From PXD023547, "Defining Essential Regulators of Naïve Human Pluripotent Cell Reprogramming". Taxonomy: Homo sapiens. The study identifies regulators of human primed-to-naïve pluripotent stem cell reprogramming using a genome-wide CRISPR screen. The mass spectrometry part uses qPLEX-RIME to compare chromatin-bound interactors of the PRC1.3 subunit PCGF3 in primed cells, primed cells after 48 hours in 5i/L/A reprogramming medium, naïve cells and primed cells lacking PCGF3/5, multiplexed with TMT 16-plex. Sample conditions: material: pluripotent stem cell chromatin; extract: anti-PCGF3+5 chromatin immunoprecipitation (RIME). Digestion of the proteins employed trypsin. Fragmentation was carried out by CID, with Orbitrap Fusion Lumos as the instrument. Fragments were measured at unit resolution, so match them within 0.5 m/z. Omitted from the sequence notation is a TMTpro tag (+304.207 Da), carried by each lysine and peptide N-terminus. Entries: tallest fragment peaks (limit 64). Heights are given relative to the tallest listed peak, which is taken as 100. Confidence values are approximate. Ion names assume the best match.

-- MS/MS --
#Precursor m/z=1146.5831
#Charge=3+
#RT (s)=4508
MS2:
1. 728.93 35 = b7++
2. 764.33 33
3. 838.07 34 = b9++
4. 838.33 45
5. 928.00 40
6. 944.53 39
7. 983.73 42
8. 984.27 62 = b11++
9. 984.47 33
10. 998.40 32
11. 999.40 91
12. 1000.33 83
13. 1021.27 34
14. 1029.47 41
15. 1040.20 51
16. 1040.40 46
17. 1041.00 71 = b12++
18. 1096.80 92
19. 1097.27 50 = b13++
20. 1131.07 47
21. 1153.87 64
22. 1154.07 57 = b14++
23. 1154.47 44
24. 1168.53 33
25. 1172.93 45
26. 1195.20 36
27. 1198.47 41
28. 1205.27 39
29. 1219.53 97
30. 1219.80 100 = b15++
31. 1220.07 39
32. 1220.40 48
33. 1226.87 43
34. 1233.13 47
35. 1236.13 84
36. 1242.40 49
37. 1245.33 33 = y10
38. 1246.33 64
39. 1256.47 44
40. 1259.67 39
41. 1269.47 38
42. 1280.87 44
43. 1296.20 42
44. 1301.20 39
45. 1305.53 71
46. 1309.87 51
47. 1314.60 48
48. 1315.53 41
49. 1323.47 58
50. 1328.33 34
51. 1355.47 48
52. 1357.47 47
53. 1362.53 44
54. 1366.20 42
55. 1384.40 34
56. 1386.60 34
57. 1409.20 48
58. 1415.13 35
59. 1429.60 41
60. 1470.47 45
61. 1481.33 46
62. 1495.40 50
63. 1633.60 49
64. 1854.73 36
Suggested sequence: FNKDQQSAFYEILNMPNLN[Deamidated]EEQR 25% / FNKDQQSAFYEILNMPN[Deamidated]LNEEQR 15% / FNKDQQSAFYEILNMPNLNEEQ[Deamidated]R 10% / FNKDQQSAFYEILN[Deamidated]MPNLNEEQR 10% / none of these 40%
Observed mass: 3436.727 Da